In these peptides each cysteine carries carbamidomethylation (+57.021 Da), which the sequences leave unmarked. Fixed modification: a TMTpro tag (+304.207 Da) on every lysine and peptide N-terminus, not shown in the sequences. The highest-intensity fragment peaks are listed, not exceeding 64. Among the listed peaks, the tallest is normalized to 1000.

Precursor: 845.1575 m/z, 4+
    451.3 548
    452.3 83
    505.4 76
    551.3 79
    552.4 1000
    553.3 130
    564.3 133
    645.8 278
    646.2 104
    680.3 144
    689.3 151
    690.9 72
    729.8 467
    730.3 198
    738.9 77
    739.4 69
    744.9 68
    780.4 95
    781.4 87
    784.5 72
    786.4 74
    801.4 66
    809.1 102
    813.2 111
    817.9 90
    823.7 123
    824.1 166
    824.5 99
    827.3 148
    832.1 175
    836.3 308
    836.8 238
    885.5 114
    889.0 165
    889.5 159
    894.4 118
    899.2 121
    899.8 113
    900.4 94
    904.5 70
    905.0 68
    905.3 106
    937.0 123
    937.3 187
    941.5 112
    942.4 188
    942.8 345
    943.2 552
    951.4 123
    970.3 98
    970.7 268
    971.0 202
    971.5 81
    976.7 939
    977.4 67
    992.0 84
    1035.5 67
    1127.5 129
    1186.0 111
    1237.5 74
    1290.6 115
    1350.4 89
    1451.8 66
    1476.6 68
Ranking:
1. STYLGDWYSVNWM[Oxidation]EDSDVEDLTK | 90%
Mods: oxidation on M13
Precursor mass error: +2.0 ppm
Matched intensity: 28%
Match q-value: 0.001
Neutral mass: 3376.601 Da
Ion assignments:
- 451.3: y1
- 552.4: y2
- 780.4: y4
- 801.4: y11++
- 894.4: y12++
- 951.4: y13++
- 941.5: b6
- 1127.5: b7
- 1290.6: b8
- 1476.6: b10
- 738.9: b10++
- 889.0: b12++
- 1186.0: b17++
- 1035.5: y15-H2O++
- 452.3: y1 M+1
- 553.3: y2 M+1

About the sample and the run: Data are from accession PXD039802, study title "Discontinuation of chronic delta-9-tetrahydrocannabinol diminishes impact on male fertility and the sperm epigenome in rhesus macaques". Species sampled: Macaca mulatta. Recorded for this sample: run type: fraction series; material: seminal fluid; mixed conditions: pre-THC, moderate THC, heavy THC and post-discontinuation samples plus pooled reference. Proteins were digested with trypsin. Acquisition instrument: Orbitrap Fusion. Low-resolution MS/MS; allow 0.5 m/z on fragment masses.